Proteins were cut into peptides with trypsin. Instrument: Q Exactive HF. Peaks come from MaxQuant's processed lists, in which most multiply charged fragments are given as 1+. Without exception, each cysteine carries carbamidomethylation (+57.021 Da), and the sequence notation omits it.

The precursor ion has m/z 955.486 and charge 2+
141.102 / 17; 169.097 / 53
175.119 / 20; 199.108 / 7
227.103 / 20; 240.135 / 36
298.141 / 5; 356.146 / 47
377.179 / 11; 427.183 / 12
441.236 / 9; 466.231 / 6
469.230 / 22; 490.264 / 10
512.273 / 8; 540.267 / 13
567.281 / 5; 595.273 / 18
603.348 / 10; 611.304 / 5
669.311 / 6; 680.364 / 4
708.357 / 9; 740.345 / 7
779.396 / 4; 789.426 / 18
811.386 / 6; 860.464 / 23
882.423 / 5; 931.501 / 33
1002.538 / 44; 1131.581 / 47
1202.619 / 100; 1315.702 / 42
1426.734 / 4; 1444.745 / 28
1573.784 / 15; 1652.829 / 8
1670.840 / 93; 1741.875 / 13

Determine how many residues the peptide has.
Length: 18 residues.

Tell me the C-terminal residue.
That is arginine (R).

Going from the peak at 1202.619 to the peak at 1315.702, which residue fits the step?
The spacing of 113.083 matches leucine or isoleucine (L/I), whose residue mass is 113.084.

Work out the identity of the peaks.
141.102 a_2, 169.097 b_2, 175.119 y_1, 199.108 internal PE-CO, 227.103 internal PE, 240.135 b_3, 298.141 internal APE, 356.146 internal PEE, 377.179 y_3, 427.183 internal APEE, 466.231 b_5, 469.230 internal PEEI, 490.264 y_4, 540.267 internal PEEIA, 567.281 a_6, 595.273 b_6, 603.348 y_5, 669.311 internal PEEIAE, 680.364 a_7, 708.357 b_7, 779.396 b_8, 789.426 y_6, 860.464 y_7, 931.501 y_8, 1002.538 y_9, 1131.581 y_10, 1202.619 y_11, 1315.702 y_12, 1426.734 y_13-H2O, 1444.745 y_13, 1573.784 y_14, 1652.829 y_15-H2O, 1670.840 y_15, 1741.875 y_16

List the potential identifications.
PAAPEEIAEAAAWLLSDR
Match confidence: firm, 99%
Also possible: none in contention

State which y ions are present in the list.
y1, y3, y4, y5, y6, y7, y8, y9, y10, y11, y12, y13, y14, y15 and y16.

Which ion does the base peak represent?
The ion y_11 accounts for m/z 1202.619: the last 11 residues (AEAAAWLLSDR), charge 1+.